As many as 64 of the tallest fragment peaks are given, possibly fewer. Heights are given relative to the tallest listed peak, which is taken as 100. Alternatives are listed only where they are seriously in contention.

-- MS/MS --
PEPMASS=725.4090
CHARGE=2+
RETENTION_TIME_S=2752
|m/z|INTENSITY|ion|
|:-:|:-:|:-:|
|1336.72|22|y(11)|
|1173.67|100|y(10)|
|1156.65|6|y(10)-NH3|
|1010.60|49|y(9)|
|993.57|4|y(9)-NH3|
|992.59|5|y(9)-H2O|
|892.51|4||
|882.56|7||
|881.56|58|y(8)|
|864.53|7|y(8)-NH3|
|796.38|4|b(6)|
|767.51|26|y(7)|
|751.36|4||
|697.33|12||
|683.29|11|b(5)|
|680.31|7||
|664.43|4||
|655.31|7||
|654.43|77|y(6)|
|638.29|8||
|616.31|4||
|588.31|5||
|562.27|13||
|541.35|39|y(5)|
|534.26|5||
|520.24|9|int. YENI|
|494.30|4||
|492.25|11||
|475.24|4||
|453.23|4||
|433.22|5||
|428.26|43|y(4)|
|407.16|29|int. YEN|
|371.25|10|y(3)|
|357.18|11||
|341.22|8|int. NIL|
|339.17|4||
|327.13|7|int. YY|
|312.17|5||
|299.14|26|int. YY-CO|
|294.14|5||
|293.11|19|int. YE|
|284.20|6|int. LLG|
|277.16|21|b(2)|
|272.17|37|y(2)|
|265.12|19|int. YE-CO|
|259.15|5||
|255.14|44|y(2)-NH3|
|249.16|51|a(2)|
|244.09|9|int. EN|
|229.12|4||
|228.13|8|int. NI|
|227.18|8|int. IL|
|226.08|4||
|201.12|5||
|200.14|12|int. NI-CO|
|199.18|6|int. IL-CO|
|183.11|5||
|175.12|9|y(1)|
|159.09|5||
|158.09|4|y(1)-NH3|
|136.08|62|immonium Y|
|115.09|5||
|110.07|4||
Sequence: IYYENILLGVPR
Chance of being right: 99%
Formula: C69H108N16O18 | Precursor mass error: +0.5 ppm | Matched intensity: 83% | Order not fixed by the main ion series: none

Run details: Sample species: Oryctolagus cuniculus cuniculus. The protease used was trypsin. The measurements were made on TripleTOF 5600.